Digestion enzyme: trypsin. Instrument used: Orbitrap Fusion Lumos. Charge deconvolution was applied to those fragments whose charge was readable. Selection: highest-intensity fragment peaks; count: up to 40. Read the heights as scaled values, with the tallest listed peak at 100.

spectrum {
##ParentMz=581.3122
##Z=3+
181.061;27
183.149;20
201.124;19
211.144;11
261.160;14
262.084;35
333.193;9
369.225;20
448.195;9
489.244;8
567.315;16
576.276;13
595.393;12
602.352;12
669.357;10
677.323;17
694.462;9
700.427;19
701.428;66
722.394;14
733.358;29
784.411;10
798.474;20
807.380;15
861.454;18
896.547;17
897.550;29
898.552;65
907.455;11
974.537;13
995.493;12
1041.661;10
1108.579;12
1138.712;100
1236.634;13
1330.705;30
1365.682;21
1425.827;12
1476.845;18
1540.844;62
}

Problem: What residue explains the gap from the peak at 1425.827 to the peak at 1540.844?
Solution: With a residue mass of 115.027, aspartate (D) matches the gap of 115.017.

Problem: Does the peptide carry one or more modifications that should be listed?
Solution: Modifications to report: none.

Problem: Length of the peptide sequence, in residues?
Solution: The peptide is 16 residues long.

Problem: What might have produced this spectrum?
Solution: NSDGTEPPLHVLIPPR - almost certain, 99%

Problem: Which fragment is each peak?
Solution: 369.225 y3, 595.393 y5, 694.462 y6, 784.411 b15^2+, 1041.661 y9, 1138.712 y10, 1425.827 y13, 1540.844 y14

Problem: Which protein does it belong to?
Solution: Serine/threonine protein kinase KIN1 (KIN1, P13185), residues 568 to 583.